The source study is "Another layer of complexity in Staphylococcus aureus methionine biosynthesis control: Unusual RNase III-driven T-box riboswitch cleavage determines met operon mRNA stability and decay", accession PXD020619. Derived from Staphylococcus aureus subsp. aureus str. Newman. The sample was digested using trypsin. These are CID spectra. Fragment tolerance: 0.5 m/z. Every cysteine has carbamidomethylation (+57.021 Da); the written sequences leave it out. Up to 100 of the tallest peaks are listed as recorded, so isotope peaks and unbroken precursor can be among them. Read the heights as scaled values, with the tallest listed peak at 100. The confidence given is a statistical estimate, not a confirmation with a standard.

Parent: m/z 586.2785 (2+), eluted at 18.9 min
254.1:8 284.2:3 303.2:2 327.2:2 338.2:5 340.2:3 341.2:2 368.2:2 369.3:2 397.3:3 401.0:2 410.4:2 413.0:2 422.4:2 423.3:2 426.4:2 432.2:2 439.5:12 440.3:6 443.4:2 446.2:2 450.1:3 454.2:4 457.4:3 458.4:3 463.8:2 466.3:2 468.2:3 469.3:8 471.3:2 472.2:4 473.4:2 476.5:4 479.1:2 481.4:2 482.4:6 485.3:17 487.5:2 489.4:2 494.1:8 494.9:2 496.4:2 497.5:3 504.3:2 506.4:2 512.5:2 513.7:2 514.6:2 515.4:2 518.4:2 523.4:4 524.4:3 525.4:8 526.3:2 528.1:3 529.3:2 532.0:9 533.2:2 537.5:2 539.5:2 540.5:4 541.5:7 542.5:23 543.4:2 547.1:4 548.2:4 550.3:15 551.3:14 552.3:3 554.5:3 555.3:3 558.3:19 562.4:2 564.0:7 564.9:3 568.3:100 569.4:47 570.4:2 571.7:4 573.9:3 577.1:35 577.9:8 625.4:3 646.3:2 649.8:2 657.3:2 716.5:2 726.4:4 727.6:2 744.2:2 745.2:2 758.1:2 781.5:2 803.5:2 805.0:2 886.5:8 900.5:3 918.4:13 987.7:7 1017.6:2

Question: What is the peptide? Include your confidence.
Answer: SPTCTQQDVK[Label:13C(6)15N(2)] [confident]

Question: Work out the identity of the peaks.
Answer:
y2 254.1
y3 369.3
b4 446.2
y8-H2O++ 485.3
y8++ 494.1
b5 547.1
prec-H2O++ 577.1
y5 625.4
y6 726.4
y6 isotope 727.6
y7 886.5
b8 918.4

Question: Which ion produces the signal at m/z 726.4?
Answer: The ion observed at m/z 726.4 is y6. It represents the last 6 residues (TQQDVK), charge 1+.

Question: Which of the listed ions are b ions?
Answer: b4, b5 and b8.

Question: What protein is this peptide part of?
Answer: Probable manganese-dependent inorganic pyrophosphatase (ppaC, P65752), residues 155 to 164.

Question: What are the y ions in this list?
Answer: y2, y3, y5, y6, y7 and y8.